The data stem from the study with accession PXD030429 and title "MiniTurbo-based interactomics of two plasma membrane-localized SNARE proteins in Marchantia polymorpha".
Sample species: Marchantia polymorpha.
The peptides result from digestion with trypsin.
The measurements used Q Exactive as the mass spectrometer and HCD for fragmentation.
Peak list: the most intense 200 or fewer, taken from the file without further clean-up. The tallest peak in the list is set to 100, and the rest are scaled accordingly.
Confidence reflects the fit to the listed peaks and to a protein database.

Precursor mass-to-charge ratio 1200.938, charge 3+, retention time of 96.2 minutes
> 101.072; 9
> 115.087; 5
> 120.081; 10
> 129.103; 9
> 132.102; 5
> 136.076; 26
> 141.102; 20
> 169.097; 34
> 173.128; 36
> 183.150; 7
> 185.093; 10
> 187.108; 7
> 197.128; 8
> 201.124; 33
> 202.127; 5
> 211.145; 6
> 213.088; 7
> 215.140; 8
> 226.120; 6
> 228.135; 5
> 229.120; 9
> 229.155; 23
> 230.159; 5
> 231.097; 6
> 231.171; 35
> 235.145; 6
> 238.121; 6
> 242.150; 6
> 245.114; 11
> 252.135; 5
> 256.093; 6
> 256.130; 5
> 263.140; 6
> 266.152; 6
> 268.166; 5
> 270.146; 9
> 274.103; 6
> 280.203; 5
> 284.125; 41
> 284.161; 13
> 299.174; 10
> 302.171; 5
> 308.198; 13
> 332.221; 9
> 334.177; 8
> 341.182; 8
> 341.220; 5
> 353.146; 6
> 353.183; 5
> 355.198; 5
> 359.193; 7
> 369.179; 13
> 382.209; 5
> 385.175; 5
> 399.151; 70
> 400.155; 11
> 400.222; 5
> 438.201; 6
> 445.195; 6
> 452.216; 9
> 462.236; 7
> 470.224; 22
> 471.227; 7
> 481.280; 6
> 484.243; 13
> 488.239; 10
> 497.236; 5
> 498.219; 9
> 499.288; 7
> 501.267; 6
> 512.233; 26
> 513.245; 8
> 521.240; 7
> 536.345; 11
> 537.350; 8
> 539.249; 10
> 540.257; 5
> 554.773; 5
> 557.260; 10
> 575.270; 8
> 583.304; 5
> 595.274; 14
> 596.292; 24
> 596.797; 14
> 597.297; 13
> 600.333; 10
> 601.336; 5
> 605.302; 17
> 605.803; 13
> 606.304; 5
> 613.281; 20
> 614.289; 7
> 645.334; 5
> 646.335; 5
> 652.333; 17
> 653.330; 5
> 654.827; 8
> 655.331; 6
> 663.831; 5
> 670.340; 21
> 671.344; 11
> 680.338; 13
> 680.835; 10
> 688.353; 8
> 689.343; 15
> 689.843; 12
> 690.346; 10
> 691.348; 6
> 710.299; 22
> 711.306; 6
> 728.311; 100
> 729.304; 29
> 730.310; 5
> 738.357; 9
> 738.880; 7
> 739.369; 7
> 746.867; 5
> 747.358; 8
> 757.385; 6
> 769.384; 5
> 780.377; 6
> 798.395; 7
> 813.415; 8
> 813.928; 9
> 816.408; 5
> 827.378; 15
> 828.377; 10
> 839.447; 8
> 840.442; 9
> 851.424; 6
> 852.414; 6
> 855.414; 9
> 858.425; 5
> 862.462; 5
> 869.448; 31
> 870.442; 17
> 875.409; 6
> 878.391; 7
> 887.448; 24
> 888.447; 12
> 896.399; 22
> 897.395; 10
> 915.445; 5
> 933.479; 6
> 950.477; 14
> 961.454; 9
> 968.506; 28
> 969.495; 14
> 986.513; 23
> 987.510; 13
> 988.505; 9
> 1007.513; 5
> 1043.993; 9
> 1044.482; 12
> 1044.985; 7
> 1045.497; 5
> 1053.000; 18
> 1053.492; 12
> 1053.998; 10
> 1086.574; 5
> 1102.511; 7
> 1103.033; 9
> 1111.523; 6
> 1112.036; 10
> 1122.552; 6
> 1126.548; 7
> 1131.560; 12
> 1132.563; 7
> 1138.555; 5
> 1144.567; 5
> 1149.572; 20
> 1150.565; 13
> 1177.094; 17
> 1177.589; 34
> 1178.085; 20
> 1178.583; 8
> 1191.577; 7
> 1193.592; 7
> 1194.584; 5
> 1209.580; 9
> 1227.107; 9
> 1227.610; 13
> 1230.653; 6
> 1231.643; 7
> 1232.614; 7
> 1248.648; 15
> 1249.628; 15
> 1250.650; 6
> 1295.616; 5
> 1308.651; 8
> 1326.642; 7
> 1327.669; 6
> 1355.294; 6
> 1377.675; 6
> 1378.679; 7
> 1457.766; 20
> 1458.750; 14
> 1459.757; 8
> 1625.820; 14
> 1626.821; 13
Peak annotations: 132.102 (y1), 231.171 (y2), 332.221 (y3), 645.334 (y12++), 1457.766 (y14), 813.415 (y16++), 1177.094 (y23++), 274.103 (b3), 488.239 (b5), 575.270 (b6), 688.353 (b7), 816.408 (b8), 887.448 (b9), 986.513 (b10), 1149.572 (b11), 1248.648 (b12), 256.093 (b3-H2O), 369.179 (b4-H2O), 470.224 (b5-H2O), 557.260 (b6-H2O), 670.340 (b7-H2O), 798.395 (b8-H2O), 869.448 (b9-H2O), 968.506 (b10-H2O), 969.495 (b10-NH3), 1131.560 (b11-H2O), 1230.653 (b12-H2O), 1231.643 (b12-NH3), 1327.669 (b13-H2O), 252.135 (internal-PAT-H2O), 266.152 (internal-PAP), 268.166 (internal-VPA), 270.146 (internal-PAT), 284.125 (internal-PAD), 284.161 (internal-SIT-H2O), 299.174 (internal-QAV), 302.171 (internal-SIT), 334.177 (internal-AVY), 341.182 (internal-APAT), 359.193 (internal-GSIT), 385.175 (internal-TDPA), 399.151 (internal-PADD), 400.222 (internal-SIQA), 445.195 (internal-DDLT), 462.236 (internal-QAVY), 512.233 (internal-PADDL), 613.281 (internal-PADDLT), 101.072 (immonium Q), 120.081 (immonium F), 136.076 (immonium Y), 400.155 (internal-PADD M+1), 471.227 (b5-H2O M+1), 614.289 (internal-PADDLT M+1), 671.344 (b7-H2O M+1), 888.447 (b9 M+1), 987.510 (b10 M+1), 988.505 (b10 M+2), 1132.563 (b11-H2O M+1), 1150.565 (b11 M+1), 1177.589 (y23++ M+1), 1178.085 (y23++ M+2), 1178.583 (y23++ M+3)
Best candidate: EGSITSIQAVYVPADDLTDPAPATTFAHLDATTVL
Probability: 90%
Molecular formula: C160H250N38O56 | Calculated monoisotopic mass: 3599.7883 Da | Cleavages seen: 15 of 34 | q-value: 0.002 | Species: Marchantia polymorpha | Cleavage: one end was not made by the enzyme